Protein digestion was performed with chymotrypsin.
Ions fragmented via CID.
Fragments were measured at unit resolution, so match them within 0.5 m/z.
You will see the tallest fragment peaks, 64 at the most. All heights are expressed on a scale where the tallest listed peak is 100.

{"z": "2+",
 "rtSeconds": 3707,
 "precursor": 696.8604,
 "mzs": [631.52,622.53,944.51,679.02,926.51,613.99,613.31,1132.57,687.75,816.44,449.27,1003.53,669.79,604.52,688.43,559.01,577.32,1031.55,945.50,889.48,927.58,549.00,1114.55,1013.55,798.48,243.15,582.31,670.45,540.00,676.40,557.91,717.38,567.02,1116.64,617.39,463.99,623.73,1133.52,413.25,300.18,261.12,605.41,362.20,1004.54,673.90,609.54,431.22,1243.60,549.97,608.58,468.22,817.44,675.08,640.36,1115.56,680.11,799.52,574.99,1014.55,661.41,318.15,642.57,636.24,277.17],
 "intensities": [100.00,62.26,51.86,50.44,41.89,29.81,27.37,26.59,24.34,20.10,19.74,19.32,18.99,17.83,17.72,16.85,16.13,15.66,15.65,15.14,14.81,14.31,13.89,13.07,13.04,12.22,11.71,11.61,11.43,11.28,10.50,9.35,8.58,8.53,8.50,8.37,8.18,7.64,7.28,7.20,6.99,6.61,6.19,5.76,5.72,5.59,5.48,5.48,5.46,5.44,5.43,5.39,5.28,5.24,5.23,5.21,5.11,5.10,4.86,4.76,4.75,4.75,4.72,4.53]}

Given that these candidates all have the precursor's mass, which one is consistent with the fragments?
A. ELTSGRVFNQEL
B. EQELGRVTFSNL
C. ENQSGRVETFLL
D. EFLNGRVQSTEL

Select D (EFLNGRVQSTEL).

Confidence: firm
Fragment assignments: y2 = 261.12; y4 = 449.27; y5 = 577.32; y6 = 676.40; y8 = 889.48; y9 = 1003.53; y10 = 1116.64; y10++ = 559.01; b2 = 277.17; b6 = 717.38; b7 = 816.44; b8 = 944.51; b9 = 1031.55; b10 = 1132.57; b10++ = 567.02; b11++ = 631.52; y2-H2O = 243.15; y4-H2O = 431.22; b7-H2O = 798.48; b8-H2O = 926.51; b9-H2O = 1013.55; b10-H2O = 1114.55; b11-H2O = 1243.60; b11-H2O++ = 622.53; parent-H2O++ = 687.75; b7 M+1 = 817.44; b8-H2O M+1 = 927.58; b8 M+1 = 945.50; y9 M+1 = 1004.54; b10 M+1 = 1133.52